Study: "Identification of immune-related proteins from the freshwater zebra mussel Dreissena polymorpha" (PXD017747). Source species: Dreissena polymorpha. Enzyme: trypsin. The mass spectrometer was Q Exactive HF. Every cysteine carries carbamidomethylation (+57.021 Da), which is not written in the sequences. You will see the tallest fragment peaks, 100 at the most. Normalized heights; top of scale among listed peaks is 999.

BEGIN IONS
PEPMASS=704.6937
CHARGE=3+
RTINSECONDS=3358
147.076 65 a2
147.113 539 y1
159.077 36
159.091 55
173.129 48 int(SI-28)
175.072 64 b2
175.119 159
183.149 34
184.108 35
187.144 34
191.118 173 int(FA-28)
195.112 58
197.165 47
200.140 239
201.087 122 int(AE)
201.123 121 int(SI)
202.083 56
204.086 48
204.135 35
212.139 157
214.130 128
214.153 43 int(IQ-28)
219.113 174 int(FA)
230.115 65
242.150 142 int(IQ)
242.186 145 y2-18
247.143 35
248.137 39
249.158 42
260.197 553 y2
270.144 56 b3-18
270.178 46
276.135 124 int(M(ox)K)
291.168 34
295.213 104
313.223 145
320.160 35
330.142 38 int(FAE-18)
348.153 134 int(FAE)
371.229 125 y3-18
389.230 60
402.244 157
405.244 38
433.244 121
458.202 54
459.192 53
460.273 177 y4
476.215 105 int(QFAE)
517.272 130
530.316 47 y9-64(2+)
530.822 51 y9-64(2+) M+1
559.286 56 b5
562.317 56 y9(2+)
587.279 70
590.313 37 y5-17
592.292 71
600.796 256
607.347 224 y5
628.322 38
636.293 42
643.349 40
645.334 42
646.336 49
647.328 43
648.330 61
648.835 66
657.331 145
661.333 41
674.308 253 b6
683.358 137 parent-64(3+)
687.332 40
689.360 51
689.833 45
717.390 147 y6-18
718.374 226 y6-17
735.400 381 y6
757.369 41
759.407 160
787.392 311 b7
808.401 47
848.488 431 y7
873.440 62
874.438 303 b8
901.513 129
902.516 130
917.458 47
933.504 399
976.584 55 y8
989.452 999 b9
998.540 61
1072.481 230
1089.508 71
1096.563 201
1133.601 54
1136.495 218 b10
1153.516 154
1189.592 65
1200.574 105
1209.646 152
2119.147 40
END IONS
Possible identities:
- SSIDRDISDM(ox)KIQFAELK (prob. 0.99)
Modifications: oxidation on M10 | Mass error: +1.1 ppm | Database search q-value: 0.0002 | Protein: SUEL-type lectin domain-containing protein (DPMN_096339, A0A9D4L9P8) | Location: 40-57 | Taxon: Dreissena polymorpha | Precursor neutral mass: 2111.059 Da | Residues whose order the peaks leave open: I3-R5, A15-E16